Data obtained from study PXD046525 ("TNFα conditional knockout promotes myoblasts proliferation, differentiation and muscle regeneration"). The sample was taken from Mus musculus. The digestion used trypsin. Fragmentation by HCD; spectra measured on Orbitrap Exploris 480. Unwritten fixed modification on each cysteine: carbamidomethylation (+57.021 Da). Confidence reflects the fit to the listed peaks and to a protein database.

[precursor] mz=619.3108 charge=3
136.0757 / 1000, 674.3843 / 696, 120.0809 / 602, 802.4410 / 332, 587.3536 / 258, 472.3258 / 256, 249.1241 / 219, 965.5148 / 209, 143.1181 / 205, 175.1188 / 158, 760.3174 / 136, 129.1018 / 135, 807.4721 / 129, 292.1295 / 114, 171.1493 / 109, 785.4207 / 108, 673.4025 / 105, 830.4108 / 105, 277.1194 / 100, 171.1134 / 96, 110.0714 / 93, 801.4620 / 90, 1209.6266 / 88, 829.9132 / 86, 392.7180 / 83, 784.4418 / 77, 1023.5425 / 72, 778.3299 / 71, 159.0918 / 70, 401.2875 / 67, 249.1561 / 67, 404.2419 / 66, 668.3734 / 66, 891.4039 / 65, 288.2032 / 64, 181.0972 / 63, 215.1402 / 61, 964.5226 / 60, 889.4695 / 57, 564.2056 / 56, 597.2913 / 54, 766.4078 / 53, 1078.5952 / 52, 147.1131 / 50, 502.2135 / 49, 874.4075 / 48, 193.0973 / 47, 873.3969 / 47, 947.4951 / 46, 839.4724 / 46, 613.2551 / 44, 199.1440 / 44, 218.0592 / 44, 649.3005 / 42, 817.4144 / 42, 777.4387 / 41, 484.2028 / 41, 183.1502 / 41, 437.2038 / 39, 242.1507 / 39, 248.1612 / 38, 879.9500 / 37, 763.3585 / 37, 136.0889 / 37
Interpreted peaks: 175.1188 y1, 288.2032 y2, 401.2875 y3, 472.3258 y4, 587.3536 y5, 674.3843 y6, 802.4410 y7, 965.5148 y8, 1078.5952 y9, 277.1194 b2, 778.3299 b7, 891.4039 b8, 784.4418 y7-H2O, 785.4207 y7-NH3, 392.7180 y7-H2O++, 947.4951 y8-H2O, 760.3174 b7-H2O, 873.3969 b8-H2O, 249.1241 a2, 215.1402 int. LT, 292.1295 int. YQ, 120.0809 Imm-F, 136.0757 Imm-Y, 874.4075 b8-H2O isotope
Potential peptides:
1. FEDGDLTLYQSN[Deamidated]AILR 0.99
Modified residues: deamidation on N12
Calculated monoisotopic mass: 1854.9000 Da
Precursor mass error: +5.7 ppm
Backbone bonds with an ion: 10 of 15
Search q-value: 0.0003
Measured neutral mass: 1854.911 Da
Residues whose order the peaks leave open: F1-E2, D3-T7